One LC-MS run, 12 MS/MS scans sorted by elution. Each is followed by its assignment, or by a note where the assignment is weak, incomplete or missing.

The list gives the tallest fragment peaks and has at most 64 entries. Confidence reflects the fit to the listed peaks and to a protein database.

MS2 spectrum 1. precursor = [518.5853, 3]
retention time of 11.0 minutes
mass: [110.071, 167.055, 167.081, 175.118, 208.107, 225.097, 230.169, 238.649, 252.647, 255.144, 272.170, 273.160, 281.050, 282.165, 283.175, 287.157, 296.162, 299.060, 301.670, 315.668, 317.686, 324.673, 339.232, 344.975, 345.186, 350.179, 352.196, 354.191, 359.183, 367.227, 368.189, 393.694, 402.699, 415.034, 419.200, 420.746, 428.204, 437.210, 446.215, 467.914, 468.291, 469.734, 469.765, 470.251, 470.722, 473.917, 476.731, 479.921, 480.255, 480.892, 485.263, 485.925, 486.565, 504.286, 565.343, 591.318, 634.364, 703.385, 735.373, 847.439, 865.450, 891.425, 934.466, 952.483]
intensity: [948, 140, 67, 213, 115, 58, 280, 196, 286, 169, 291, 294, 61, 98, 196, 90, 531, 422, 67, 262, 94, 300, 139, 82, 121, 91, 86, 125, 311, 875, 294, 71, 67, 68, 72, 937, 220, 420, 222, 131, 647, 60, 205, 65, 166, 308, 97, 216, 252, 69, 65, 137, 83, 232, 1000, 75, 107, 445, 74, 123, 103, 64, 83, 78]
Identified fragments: {"175.118": "y1 +R", "272.170": "y2 +P", "468.291": "y4 +PV", "565.343": "y5 +P", "283.175": "y5^2", "367.227": "b1 +[+229.1629]-H", "504.286": "b2 +H", "252.647": "b2^2", "591.318": "b3 +S", "296.162": "b3^2", "324.673": "b4^2 +G", "735.373": "b5 +S", "368.189": "b5^2", "255.144": "y2-NH3", "634.364": "y6-H3PO4", "317.686": "y6-H3PO4^2", "865.450": "y9-H3PO4", "952.483": "y10-H3PO4", "287.157": "b3-H2O^2", "315.668": "b4-H2O^2", "359.183": "b5-H2O^2", "402.699": "b6-H2O^2", "891.425": "b7-H3PO4", "446.215": "b7-H3PO4^2", "339.232": "a1", "485.925": "precursor-H3PO4^3", "225.097": "int. HS", "110.071": "immonium H", "230.169": "cleaved tag"}
ID: [+229.1629]-HHSGSSS[+79.9663]PPVPR (good, 90%); [+229.1629]-HHSGSS[+79.9663]SPPVPR (speculative, 5%)
Order not fixed by the main ion series: S6-S7, P9-V10

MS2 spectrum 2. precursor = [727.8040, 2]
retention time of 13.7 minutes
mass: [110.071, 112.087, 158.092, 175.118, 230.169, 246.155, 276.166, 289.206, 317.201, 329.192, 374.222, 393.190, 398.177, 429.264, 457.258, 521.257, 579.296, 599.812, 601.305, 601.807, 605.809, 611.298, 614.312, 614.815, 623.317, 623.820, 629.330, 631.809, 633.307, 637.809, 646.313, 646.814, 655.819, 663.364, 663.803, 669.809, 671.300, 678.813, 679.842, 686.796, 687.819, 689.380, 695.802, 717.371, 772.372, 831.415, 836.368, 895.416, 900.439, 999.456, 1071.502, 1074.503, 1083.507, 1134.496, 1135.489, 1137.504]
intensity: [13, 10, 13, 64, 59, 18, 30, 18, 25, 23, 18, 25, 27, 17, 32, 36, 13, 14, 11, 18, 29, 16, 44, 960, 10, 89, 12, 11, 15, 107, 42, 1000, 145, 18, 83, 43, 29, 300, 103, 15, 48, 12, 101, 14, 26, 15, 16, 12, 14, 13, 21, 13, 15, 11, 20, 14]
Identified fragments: {"175.118": "y1 +R", "246.155": "y2 +A", "393.190": "y3 +M[+15.9949]", "317.201": "b1 +[+229.1629]-S", "374.222": "b2 +G", "521.257": "b3 +M[+15.9949]", "895.416": "b6 +PYN", "158.092": "y1-NH3", "329.192": "y3-CH4SO", "836.368": "y7-H3PO4", "457.258": "b3-CH4SO", "717.371": "b5-CH4SO", "831.415": "b6-CH4SO", "289.206": "a1", "678.813": "precursor-H3PO4^2", "695.802": "precursor-CH4SO^2", "112.087": "immonium R-NH3", "230.169": "cleaved tag"}
ID: [+229.1629]-SGM[+15.9949]PYNS[+79.9663]M[+15.9949]AR (good, 90%)
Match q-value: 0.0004 | Order not fixed by the main ion series: P4-N6

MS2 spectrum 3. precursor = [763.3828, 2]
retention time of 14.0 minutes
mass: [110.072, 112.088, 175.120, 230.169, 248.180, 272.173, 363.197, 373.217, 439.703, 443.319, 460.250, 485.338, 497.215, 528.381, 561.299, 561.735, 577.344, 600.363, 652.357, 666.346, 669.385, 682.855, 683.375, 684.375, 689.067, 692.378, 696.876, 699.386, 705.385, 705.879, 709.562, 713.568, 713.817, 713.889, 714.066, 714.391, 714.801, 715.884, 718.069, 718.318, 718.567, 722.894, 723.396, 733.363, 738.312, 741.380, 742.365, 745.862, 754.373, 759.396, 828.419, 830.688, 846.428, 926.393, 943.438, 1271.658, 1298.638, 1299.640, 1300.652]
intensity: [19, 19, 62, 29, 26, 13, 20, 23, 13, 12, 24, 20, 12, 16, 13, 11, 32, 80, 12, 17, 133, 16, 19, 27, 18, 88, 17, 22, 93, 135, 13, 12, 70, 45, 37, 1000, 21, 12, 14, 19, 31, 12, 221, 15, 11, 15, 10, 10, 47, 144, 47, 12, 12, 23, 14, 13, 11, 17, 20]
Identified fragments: {"175.120": "y1 +R", "373.217": "y3 +PT", "460.250": "y4 +S", "561.299": "y5 +T", "759.396": "y7 +PT", "926.393": "y8 +S[+79.9663]", "485.338": "b2 +[+229.1629]-VR", "600.363": "b3 +D", "741.380": "y7-H2O", "742.365": "y7-NH3", "828.419": "y8-H3PO4", "943.438": "y9-H3PO4", "669.385": "b4-H3PO4", "714.391": "precursor-H3PO4^2", "754.373": "precursor-H2O^2", "112.088": "immonium R-NH3", "230.169": "cleaved tag"}
ID: [+229.1629]-VRDS[+79.9663]PTTSPTR (firm, 99%)
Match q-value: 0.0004 | Order not fixed by the main ion series: V1-R2, P5-T6, P9-T10

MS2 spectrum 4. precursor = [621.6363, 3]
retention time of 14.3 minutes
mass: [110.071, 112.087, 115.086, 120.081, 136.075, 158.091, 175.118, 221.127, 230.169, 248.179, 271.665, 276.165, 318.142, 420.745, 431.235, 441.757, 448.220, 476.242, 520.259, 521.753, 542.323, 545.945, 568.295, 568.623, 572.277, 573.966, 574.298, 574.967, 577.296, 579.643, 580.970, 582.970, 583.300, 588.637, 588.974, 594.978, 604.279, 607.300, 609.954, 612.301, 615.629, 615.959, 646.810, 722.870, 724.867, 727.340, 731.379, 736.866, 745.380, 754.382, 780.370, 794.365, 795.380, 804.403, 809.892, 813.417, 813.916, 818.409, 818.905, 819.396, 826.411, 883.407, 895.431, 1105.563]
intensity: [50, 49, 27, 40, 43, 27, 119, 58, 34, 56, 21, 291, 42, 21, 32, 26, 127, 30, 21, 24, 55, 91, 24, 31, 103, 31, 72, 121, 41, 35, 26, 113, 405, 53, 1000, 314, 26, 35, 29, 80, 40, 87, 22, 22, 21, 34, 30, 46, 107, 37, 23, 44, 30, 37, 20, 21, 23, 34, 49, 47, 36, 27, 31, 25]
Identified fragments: {"175.118": "y1 +R", "276.165": "y2 +T", "607.300": "y5 +TTE", "883.407": "y7 +FE", "520.259": "y8^2 +R", "612.301": "y10^2 +PS", "794.365": "b11^2", "158.091": "y1-NH3", "646.810": "y11-H3PO4^2", "724.867": "y12-H3PO4^2", "542.323": "b3-H3PO4", "271.665": "b3-H3PO4^2", "441.757": "b6-H3PO4^2", "745.380": "b11-H3PO4^2", "588.974": "precursor-H3PO4^3", "615.629": "precursor-H2O^3", "615.959": "precursor-NH3^3", "112.087": "immonium R-NH3", "120.081": "immonium F", "230.169": "cleaved tag"}
ID: [+229.1629]-SRS[+79.9663]PSRFETTETR (good, 95%)
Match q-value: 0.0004 | Order not fixed by the main ion series: S1-S3, P4-S5, F7-E8, T9-E11

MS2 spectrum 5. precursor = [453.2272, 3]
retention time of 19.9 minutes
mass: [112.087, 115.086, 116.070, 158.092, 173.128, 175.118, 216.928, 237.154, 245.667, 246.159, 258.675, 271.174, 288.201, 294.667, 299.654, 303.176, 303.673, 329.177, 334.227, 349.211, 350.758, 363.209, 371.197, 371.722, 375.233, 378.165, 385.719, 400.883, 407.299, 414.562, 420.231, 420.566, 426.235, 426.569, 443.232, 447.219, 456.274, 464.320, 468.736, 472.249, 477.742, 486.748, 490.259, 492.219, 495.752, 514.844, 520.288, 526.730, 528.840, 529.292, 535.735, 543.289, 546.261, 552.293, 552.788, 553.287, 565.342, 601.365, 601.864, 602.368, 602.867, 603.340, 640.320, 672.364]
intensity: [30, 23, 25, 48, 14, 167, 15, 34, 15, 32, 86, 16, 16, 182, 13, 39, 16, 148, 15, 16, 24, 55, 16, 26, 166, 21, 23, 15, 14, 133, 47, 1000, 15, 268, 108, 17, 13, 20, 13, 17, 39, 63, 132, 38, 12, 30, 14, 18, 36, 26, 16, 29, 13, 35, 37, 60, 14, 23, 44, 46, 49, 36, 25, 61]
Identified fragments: {"175.118": "y1 +R", "288.201": "y2 +L", "375.233": "y3 +S", "490.259": "y4 +D", "603.340": "y5 +L", "237.154": "b2^2 +[+229.1629]-SR", "294.667": "b3^2 +D", "378.165": "b4^2 +S[+79.9663]", "492.219": "b6^2 +LD", "535.735": "b7^2 +S", "158.092": "y1-NH3", "271.174": "y2-NH3", "472.249": "y4-H2O", "672.364": "y6-H3PO4", "456.274": "b2-NH3", "329.177": "b4-H3PO4^2", "385.719": "b5-H3PO4^2", "443.232": "b6-H3PO4^2", "486.748": "b7-H3PO4^2", "526.730": "b7-H2O^2", "543.289": "b8-H3PO4^2", "420.566": "precursor-H3PO4^3", "447.219": "precursor-H2O^3", "112.087": "immonium R-NH3"}
ID: [+229.1629]-SRDS[+79.9663]LDSLR (firm, 99%)
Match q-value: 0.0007 | Order not fixed by the main ion series: S1-R2

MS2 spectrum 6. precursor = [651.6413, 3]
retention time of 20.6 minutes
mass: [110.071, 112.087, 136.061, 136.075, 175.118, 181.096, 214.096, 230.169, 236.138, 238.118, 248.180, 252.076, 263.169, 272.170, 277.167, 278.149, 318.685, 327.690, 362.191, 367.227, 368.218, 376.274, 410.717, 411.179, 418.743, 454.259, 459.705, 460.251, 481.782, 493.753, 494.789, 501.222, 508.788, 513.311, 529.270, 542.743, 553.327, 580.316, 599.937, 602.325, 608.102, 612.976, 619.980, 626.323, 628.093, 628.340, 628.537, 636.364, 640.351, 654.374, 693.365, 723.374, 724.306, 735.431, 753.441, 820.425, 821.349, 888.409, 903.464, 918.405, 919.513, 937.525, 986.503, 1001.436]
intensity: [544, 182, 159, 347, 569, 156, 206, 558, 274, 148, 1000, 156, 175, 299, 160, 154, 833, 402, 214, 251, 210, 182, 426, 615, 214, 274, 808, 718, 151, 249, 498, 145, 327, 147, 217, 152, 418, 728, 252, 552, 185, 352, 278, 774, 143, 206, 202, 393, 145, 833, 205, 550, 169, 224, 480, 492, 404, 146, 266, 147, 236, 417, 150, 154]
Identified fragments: {"175.118": "y1 +R", "460.251": "y4 +PTS", "724.306": "y6 +PS[+79.9663]", "821.349": "y7 +P", "411.179": "y7^2", "918.405": "y8 +P", "459.705": "y8^2", "367.227": "b1 +[+229.1629]-H", "454.259": "b2 +S", "553.327": "b3 +V", "277.167": "b3^2", "654.374": "b4 +T", "327.690": "b4^2", "753.441": "b5 +V", "529.270": "y5-H3PO4", "626.323": "y6-H3PO4", "723.374": "y7-H3PO4", "362.191": "y7-H3PO4^2", "820.425": "y8-H3PO4", "410.717": "y8-H3PO4^2", "1001.436": "y9-H3PO4", "501.222": "y9-H3PO4^2", "636.364": "b4-H2O", "318.685": "b4-H2O^2", "735.431": "b5-H2O", "368.218": "b5-H2O^2", "418.743": "b6-H2O^2", "937.525": "b7-H3PO4", "110.071": "immonium H", "112.087": "immonium R-NH3", "230.169": "cleaved tag"}
ID: [+229.1629]-HSVTVTT[+79.9663]PPPS[+79.9663]PTSR (fair, 70%); [+229.1629]-HSVTVT[+79.9663]TPPPS[+79.9663]PTSR (speculative, 20%)

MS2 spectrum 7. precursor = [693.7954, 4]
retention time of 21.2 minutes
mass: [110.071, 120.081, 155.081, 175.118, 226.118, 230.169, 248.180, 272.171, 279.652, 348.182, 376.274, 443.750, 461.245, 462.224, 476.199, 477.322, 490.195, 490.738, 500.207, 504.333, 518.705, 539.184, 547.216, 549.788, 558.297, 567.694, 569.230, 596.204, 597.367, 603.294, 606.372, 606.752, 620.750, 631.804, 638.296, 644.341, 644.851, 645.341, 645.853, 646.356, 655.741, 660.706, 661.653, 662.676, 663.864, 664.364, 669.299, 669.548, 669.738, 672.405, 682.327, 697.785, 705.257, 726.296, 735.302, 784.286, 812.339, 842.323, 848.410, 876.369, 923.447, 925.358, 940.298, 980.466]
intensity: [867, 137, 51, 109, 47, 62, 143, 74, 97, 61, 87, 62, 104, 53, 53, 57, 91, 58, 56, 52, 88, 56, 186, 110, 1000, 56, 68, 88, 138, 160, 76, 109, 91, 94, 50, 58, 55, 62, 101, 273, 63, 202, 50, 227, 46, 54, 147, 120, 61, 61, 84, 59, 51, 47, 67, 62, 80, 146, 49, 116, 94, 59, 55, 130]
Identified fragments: {"175.118": "y1 +R", "461.245": "y5", "558.297": "y6 +P", "279.652": "y6^2", "348.182": "y7^2 +H", "923.447": "y9 +PM", "462.224": "y9^2", "980.466": "y10 +G", "490.738": "y10^2", "603.294": "y13^2 +PGA", "631.804": "y14^2 +G", "682.327": "y15^2 +T", "500.207": "b4", "940.298": "b8", "539.184": "b9^2 +H", "567.694": "b10^2 +G", "596.204": "b11^2 +G", "669.738": "b12^2 +F", "705.257": "b13^2 +A", "784.286": "b15^2 +TG", "925.358": "b19^2", "569.230": "b5-H3PO4", "842.323": "b8-H3PO4", "490.195": "b9-H3PO4^2", "518.705": "b10-H3PO4^2", "547.216": "b11-H3PO4^2", "620.750": "b12-H3PO4^2", "735.302": "b15-H3PO4^2", "812.339": "b17-H3PO4^2", "876.369": "b19-H3PO4^2", "669.299": "precursor-H3PO4^4", "155.081": "int. GP", "226.118": "int. PGA", "110.071": "immonium H", "120.081": "immonium F", "669.548": "precursor-H3PO4^4+i"}
ID: [+42.0106]-ADRDS[+79.9663]GSEHGGFATGPGAGPMHPGAASR (fair, 75%); [+42.0106]-ADRDSGS[+79.9663]EHGGFATGPGAGPMHPGAASR (speculative, 25%)

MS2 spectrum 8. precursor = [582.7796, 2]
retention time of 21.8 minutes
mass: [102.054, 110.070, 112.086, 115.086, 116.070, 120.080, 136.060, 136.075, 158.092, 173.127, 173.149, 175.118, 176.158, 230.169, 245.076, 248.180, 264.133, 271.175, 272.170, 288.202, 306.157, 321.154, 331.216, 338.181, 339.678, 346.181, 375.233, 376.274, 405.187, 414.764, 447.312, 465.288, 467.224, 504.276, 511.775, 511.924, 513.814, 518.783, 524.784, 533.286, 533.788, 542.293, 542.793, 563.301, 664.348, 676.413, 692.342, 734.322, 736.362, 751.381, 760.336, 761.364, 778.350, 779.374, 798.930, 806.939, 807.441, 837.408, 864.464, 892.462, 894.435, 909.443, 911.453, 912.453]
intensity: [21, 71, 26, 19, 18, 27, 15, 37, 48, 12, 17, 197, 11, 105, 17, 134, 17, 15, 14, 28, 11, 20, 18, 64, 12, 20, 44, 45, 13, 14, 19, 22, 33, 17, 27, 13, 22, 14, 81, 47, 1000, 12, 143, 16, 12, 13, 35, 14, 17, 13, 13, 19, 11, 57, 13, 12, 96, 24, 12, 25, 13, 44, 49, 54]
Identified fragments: {"175.118": "y1 +R", "288.202": "y2 +L", "375.233": "y3 +S", "504.276": "y4 +E", "331.216": "b1 +[+229.1629]-T", "158.092": "y1-NH3", "271.175": "y2-NH3", "736.362": "y6-H3PO4", "563.301": "b3-H3PO4", "692.342": "b4-H3PO4", "779.374": "b5-H3PO4", "892.462": "b6-H3PO4", "533.788": "precursor-H3PO4^2", "102.054": "immonium E", "112.086": "immonium R-NH3", "136.075": "immonium Y", "230.169": "cleaved tag"}
ID: [+229.1629]-TYS[+79.9663]ESLR (firm, 98%)
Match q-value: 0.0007 | Order not fixed by the main ion series: Y2-S3

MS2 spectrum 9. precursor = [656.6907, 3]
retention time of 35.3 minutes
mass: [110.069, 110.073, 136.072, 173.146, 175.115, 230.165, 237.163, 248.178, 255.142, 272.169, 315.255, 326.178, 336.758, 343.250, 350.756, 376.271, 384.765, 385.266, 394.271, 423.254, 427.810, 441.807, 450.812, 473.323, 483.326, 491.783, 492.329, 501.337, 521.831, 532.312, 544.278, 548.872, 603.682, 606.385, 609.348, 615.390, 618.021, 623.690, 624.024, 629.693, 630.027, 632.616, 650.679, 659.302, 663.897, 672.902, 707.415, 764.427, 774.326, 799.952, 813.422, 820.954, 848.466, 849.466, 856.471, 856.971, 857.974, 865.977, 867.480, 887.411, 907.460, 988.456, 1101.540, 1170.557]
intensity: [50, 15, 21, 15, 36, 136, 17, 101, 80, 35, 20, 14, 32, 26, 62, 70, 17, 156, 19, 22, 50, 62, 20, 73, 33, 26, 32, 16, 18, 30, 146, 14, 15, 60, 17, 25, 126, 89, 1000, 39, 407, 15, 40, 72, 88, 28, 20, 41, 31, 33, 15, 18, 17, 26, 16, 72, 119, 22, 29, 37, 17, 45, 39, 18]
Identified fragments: {"175.115": "y1 +R", "272.169": "y2 +P", "544.278": "y5 +SNA", "659.302": "y6 +D", "774.326": "y7 +D", "887.411": "y8 +L", "988.456": "y9 +T", "1101.540": "y10 +I", "343.250": "b1 +[+229.1629]-L", "350.756": "b2^2 +K[+229.1629]", "813.422": "b10^2", "255.142": "y2-NH3", "326.178": "y3-NH3", "1170.557": "y11-H3PO4", "385.266": "b3-H3PO4^2", "441.807": "b4-H3PO4^2", "492.329": "b5-H3PO4^2", "532.312": "b5-H2O^2", "548.872": "b6-H3PO4^2", "606.385": "b7-H3PO4^2", "663.897": "b8-H3PO4^2", "707.415": "b9-H3PO4^2", "764.427": "b10-H3PO4^2", "799.952": "b11-H3PO4^2", "315.255": "a1", "624.024": "precursor-H3PO4^3", "650.679": "precursor-H2O^3", "230.165": "cleaved tag"}
ID: [+229.1629]-LK[+229.1629]S[+79.9663]ITLDDSNAPR (firm, 99%)
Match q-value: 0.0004 | Order not fixed by the main ion series: S9-N10

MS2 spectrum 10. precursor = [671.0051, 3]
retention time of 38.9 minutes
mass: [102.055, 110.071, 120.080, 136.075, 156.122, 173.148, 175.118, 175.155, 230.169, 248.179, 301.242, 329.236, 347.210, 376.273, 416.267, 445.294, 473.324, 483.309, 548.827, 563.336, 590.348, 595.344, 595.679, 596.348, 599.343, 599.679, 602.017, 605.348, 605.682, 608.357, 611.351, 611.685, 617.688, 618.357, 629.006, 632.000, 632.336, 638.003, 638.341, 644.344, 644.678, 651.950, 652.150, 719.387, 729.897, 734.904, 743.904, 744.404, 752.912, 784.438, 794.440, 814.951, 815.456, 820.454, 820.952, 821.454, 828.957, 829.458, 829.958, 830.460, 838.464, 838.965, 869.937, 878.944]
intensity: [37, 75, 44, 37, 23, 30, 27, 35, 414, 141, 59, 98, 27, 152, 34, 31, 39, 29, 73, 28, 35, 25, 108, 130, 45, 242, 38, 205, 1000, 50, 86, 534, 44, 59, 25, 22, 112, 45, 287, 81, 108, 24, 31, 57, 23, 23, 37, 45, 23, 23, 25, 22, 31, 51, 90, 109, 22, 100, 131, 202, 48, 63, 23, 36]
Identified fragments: {"376.273": "y1 +K[+229.1629]", "329.236": "b1 +[+229.1629]-V", "416.267": "b2 +S", "563.336": "b3 +F", "445.294": "y2-H3PO4", "608.357": "y3-H3PO4", "483.309": "y4-H3PO4^2", "548.827": "y5-H3PO4^2", "632.336": "y6-H3PO4^2", "719.387": "b5-H3PO4", "644.344": "b7-H2O^2", "301.242": "a1", "638.341": "precursor-H3PO4^3", "120.080": "immonium F", "136.075": "immonium Y", "230.169": "cleaved tag"}
ID: [+229.1629]-VSFSS[+79.9663]MK[+229.1629]YS[+79.9663]K[+229.1629] (good, 85%); [+229.1629]-VSFS[+79.9663]SMK[+229.1629]YS[+79.9663]K[+229.1629] (speculative, 15%)
Order not fixed by the main ion series: S4-S9

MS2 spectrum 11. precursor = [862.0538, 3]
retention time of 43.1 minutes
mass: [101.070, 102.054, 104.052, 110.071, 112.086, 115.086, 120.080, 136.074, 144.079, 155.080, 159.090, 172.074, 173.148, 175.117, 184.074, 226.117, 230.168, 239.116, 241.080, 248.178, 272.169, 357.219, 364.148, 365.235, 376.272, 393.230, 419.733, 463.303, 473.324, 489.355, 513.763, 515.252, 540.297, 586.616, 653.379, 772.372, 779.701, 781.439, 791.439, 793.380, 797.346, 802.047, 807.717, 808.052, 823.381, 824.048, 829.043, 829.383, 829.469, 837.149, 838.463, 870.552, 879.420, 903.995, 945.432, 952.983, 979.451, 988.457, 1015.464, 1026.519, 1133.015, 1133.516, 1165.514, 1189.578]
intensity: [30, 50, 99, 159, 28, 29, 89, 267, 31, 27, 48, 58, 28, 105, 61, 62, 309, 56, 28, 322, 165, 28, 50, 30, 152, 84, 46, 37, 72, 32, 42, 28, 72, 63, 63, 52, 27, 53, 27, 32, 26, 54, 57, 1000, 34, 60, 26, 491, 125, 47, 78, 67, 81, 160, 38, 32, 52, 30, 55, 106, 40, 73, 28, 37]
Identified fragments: {"175.117": "y1 +R", "393.230": "b1 +[+229.1629]-Y", "540.297": "b2 +F", "653.379": "b3 +I", "781.439": "b4 +Q", "838.463": "b5 +G", "1026.519": "b7 +MG", "1189.578": "b8 +Y", "357.219": "y3-H3PO4", "365.235": "a1", "829.383": "precursor-H3PO4^3", "101.070": "immonium Q", "104.052": "immonium M", "112.086": "immonium R-NH3", "120.080": "immonium F", "136.074": "immonium Y", "230.168": "cleaved tag"}
ID: [+229.1629]-YFIQGMGYM[+15.9949]ASSC[+57.0215]MTRLS[+79.9663]R (tentative, 55%); [+229.1629]-YFIQGMGYM[+15.9949]ASS[+79.9663]C[+57.0215]MTRLSR (speculative, 10%); [+229.1629]-YFIQGMGYMAS[+79.9663]SC[+57.0215]M[+15.9949]TRLSR (speculative, 10%); [+229.1629]-YFIQGMGYM[+15.9949]AS[+79.9663]SC[+57.0215]MTRLSR (speculative, 10%)

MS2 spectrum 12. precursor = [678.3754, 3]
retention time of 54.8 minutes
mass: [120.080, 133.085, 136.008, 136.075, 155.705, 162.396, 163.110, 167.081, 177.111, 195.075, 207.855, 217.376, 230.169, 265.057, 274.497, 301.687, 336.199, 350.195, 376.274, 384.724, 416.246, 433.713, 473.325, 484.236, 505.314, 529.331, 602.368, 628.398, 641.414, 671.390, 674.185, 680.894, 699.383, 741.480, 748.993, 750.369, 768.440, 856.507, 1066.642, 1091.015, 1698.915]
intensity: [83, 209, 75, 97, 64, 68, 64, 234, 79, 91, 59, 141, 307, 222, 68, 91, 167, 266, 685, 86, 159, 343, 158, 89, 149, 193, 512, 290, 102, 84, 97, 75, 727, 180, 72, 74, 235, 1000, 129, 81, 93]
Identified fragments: {"376.274": "y1 +K[+229.1629]", "505.314": "y2 +E", "602.368": "y3 +P", "301.687": "y3^2", "433.713": "y5^2 +PS[+79.9663]", "484.236": "y6^2 +T", "416.246": "b1 +[+229.1629]-W", "529.331": "b2 +L", "628.398": "b3 +V", "741.480": "b4 +L", "856.507": "b5 +D", "1066.642": "b7 +PL", "671.390": "y4-H3PO4", "336.199": "y4-H3PO4^2", "768.440": "y5-H3PO4", "384.724": "y5-H3PO4^2", "265.057": "int. PS[+79.9663]", "230.169": "cleaved tag"}
ID: [+229.1629]-WLVLDPLTPS[+79.9663]PEK[+229.1629] (firm, 99%)
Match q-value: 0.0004 | Order not fixed by the main ion series: P6-L7, P9-S10

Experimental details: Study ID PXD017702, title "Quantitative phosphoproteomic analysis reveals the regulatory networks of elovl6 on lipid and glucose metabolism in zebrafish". The biological material was derived from Danio rerio. Experimental condition: material: liver; extract: IMAC phosphopeptide enrichment; tmt mix: wild type and elovl6 knockout livers. The protease here was trypsin. The measurements used Q Exactive Plus as the mass spectrometer and HCD for fragmentation.